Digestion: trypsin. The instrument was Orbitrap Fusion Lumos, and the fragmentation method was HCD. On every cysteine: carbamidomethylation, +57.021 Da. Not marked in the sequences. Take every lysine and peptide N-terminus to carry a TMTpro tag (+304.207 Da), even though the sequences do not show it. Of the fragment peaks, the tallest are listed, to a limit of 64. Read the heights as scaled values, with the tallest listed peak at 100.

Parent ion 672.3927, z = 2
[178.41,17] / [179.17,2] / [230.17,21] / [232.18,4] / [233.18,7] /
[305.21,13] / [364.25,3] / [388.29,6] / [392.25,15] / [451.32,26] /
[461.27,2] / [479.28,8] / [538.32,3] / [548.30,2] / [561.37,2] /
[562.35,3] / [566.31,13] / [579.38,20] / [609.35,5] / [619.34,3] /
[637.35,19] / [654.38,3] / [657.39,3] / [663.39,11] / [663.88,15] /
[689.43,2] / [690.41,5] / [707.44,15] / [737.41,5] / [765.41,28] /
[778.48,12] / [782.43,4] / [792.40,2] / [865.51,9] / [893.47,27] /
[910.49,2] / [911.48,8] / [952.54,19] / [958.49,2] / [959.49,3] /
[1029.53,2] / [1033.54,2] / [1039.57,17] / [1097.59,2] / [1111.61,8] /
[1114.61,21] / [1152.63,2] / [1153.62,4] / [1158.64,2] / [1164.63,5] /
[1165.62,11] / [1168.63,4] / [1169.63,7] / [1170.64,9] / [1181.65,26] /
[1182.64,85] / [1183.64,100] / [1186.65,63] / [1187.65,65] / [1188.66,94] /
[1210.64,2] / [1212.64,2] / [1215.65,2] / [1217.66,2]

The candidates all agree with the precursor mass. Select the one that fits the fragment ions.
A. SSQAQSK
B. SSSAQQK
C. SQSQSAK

Answer: B
The b and y ion matches total 6 for A, 12 for B and 4 for C.

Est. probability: 99%
Ion assignments: y1 +K 451.32 | y2 +Q 579.38 | y3 +Q 707.44 | y4 +A 778.48 | y5 +S 865.51 | y6 +S 952.54 | b1 +S 392.25 | b2 +S 479.28 | b3 +S 566.31 | b4 +A 637.35 | b5 +Q 765.41 | b6 +Q 893.47 | y2-H2O 561.37 | y2-NH3 562.35 | y3-H2O 689.43 | y3-NH3 690.41 | b2-H2O 461.27 | b3-H2O 548.30 | b4-H2O 619.34 | a1 364.25 | a3 538.32 | a4 609.35 | a5 737.41 | precursor-H2O++ 663.39 | precursor-NH3++ 663.88 | cleaved tag 305.21